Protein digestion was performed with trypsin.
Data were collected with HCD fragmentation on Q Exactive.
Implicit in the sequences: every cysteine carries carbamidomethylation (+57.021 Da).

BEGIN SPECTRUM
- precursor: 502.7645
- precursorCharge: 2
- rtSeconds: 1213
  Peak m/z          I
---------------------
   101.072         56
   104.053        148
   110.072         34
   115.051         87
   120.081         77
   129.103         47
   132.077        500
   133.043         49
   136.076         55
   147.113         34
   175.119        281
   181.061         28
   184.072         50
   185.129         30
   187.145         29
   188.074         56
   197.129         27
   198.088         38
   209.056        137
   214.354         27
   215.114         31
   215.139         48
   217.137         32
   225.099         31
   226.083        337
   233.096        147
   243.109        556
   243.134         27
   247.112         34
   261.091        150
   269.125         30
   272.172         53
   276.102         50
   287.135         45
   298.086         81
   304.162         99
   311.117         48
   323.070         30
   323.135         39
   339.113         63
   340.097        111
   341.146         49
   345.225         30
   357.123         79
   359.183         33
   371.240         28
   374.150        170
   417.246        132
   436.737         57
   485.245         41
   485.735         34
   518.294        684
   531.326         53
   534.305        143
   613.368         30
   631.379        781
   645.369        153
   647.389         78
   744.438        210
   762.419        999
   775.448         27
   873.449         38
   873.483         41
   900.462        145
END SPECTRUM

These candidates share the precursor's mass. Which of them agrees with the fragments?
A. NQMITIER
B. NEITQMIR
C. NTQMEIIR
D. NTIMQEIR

Best fit: A

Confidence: confident
Peak identities: [(101.072, "imm. Q"), (104.053, "imm. M"), (175.119, "y1"), (187.145, "int(IT-CO)"), (197.129, "int(IT-H2O)"), (215.114, "a2"), (215.139, "int(IT)"), (225.099, "b2-H2O"), (226.083, "b2-NH3"), (243.109, "b2"), (243.134, "int(IE)"), (287.135, "y2-NH3"), (304.162, "y2"), (357.123, "b3-NH3"), (374.150, "b3"), (417.246, "y3"), (436.737, "y7-H2O²⁺"), (518.294, "y4"), (613.368, "y5-H2O"), (631.379, "y5"), (762.419, "y6"), (873.449, "y7-NH3")]